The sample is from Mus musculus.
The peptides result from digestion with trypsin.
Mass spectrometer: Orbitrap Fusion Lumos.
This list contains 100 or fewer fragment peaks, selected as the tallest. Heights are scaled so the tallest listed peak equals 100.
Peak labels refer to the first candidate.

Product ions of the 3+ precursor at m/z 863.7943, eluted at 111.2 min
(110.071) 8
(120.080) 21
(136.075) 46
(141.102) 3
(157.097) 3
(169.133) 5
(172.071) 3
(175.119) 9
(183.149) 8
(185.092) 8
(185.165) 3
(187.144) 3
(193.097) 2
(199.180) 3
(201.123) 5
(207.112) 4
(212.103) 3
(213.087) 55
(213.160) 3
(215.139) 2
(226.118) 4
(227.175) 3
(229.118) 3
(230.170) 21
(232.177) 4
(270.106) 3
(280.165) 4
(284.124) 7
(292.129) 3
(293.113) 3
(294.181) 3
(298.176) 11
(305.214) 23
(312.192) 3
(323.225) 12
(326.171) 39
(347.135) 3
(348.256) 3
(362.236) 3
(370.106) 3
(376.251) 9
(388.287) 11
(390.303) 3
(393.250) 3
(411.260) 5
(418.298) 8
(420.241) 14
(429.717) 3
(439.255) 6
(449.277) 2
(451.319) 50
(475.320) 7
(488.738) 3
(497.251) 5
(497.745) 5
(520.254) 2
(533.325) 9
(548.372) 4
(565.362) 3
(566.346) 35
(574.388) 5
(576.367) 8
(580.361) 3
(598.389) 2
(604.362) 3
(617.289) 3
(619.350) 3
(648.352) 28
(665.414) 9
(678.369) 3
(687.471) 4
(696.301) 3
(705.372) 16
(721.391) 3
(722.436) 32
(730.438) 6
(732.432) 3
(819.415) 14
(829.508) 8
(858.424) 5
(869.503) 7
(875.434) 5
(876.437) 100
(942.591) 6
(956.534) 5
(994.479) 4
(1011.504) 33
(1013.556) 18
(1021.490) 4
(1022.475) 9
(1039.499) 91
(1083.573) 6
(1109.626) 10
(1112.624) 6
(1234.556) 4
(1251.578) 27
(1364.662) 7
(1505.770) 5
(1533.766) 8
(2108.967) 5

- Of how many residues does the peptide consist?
  19 amino acid residues.

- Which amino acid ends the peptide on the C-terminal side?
  That is lysine (K).

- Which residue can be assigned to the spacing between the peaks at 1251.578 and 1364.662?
  The residue matching the gap of 113.084 is leucine or isoleucine (L/I), residue mass 113.084.

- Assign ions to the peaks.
  - 451.319: y1 +K[+304.2071]
- 566.346: y2 +D
- 665.414: y3 +V
- 722.436: y4 +G
- 869.503: y5 +F
- 956.534: y6 +S
- 1013.556: y7 +G
- 1112.624: y8 +V
- 420.241: b1 +[+304.2071]-D
- 533.325: b2 +L
- 648.352: b3 +D
- 705.372: b4 +G
- 819.415: b5 +N
- 876.437: b6 +G
- 1039.499: b7 +Y
- 1251.578: b9 +PD
- 1364.662: b10 +L
- 858.424: b6-H2O
- 1021.490: b7-H2O
- 1022.475: b7-NH3
- 1234.556: b9-NH3
- 1011.504: a7
- 157.097: internal VG
- 172.071: internal GN
- 185.092: internal PD-CO
- 185.165: internal IV-CO
- 199.180: internal LI-CO
- 201.123: internal LD-CO
- 213.087: internal PD
- 213.160: internal IV
- 227.175: internal LI
- 229.118: internal LD
- 292.129: internal GSF
- 326.171: internal PDL
- 439.255: internal PDLI
- 120.080: immonium F
- 136.075: immonium Y
- 305.214: tag ion

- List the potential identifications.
  [+304.2071]-DLDGNGYPDLIVGSFGVDK[+304.2071] (99%)

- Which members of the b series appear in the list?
  b1, b2, b3, b4, b5, b6, b7, b9 and b10.

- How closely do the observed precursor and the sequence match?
  The expected m/z is 863.7946, making the error -0.3 ppm.

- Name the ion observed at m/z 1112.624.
  m/z 1112.624 is assigned as y8, that is, the last 8 residues (VGSFGVDK), charge 1+.

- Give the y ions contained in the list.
  y1, y2, y3, y4, y5, y6, y7 and y8.